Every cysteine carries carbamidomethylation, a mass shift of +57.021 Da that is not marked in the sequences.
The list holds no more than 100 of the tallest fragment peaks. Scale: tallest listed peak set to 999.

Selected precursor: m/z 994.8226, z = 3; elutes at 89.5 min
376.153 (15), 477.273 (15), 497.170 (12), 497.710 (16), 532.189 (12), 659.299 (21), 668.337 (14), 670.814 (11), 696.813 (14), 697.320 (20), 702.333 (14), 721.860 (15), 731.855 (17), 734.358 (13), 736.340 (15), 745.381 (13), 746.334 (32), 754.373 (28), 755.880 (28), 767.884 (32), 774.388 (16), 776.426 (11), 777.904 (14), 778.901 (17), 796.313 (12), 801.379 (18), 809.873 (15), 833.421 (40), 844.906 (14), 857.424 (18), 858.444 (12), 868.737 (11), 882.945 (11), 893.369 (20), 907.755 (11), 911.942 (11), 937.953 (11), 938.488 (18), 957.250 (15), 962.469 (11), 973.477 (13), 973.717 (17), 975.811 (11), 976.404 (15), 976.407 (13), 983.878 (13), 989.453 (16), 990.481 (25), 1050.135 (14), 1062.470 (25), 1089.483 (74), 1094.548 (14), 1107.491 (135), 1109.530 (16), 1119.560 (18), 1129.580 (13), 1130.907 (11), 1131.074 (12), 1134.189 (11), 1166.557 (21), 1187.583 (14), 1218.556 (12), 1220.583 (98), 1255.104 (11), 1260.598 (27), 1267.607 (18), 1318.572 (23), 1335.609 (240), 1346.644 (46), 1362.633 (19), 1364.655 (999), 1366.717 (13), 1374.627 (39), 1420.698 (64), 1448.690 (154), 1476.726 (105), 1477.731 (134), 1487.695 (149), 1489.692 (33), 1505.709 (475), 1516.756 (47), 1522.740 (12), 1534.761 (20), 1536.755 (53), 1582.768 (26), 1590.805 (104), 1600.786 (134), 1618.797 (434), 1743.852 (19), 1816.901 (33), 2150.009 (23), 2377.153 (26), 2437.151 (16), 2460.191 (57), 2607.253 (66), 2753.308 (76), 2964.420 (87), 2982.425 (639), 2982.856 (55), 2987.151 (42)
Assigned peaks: y6 (734.358), y7 (833.421), y8 (962.469), y9 (1109.530), y10 (1166.557), y11 (1267.607), y12 (1364.655), y13 (1477.731), y14 (1534.761), y14 2+ (767.884), y17 2+ (938.488), b7 (746.334), b8 (893.369), b9 2+ (497.710), b10 (1107.491), b11 (1220.583), b12 (1335.609), b13 (1448.690), b14 (1505.709), b15 (1618.797), b17 (1816.901), b20 (2150.009), y12-H2O (1346.644), y14-H2O (1516.756), y24-H2O (2607.253), b9-H2O (976.404), b10-H2O (1089.483), b12-NH3 (1318.572), b12-H2O 2+ (659.299), b14-H2O (1487.695), b15-H2O (1600.786), b15-NH3 2+ (801.379), a13 (1420.698), a15 (1590.805)
Candidate: NDKTDATM(ox)TILDIGLPTGFEVEETDLK (confident)
Bond coverage: 15 of 26 | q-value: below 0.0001 | Measured neutral mass: 2981.446 Da | Order taken from the database: N1-T7, E22-K27

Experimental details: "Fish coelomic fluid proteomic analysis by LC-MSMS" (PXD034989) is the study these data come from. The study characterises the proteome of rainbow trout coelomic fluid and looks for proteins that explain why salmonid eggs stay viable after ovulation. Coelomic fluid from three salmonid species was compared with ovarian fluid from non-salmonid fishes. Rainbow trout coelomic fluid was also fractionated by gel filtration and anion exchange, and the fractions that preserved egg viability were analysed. Enzyme: trypsin. Instrument of acquisition: timsTOF Pro.